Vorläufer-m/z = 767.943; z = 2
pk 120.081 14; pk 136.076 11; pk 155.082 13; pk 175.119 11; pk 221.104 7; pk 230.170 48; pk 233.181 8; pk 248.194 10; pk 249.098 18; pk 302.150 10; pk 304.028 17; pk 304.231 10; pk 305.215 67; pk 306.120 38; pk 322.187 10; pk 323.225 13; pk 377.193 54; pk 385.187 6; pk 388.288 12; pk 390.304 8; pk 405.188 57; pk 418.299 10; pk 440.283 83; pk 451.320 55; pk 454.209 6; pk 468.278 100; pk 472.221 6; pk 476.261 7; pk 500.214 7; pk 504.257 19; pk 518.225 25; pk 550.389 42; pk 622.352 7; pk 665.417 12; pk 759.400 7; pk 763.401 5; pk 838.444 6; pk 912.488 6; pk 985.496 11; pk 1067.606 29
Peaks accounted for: 451.320 y1 +K[TMTpro], 550.389 y2 +V, 665.417 y3 +D, 1067.606 y7, 468.278 b1 +[TMTpro]-Y, 622.352 b3 +PG, 985.496 b6 +FTD, 440.283 a1, 155.082 internal PG, 302.150 internal PGF, 518.225 internal PGFTD, 120.081 immonium F, 136.076 immonium Y, 305.215 cleaved tag
Top candidate: [TMTpro]-YPGFTDVK[TMTpro]
Confidence: 99%
Modified residues: a TMTpro tag on the N-terminus and a TMTpro tag on K8; Formula: C60[13C]14H113N11[15N]4O19; Theoretical neutral mass: 1533.8688 Da; Intensity explained: 54%; Protein's organism: Rattus norvegicus; Precursor neutral mass: 1533.871 Da; Residues the ladder does not order: P2-G3, F4-T5

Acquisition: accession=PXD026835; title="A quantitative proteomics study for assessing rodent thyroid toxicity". The sample was obtained from Rattus norvegicus. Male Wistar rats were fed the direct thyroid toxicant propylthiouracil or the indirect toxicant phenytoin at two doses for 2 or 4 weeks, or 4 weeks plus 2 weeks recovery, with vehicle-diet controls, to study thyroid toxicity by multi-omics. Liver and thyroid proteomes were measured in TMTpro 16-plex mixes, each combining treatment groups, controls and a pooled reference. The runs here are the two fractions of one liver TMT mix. Experimental condition: strain: Wistar (RjHan:WI), male; material: liver; fraction: 1. The proteins were cleaved with trypsin. The instrument was Q Exactive HF, and the fragmentation method was HCD.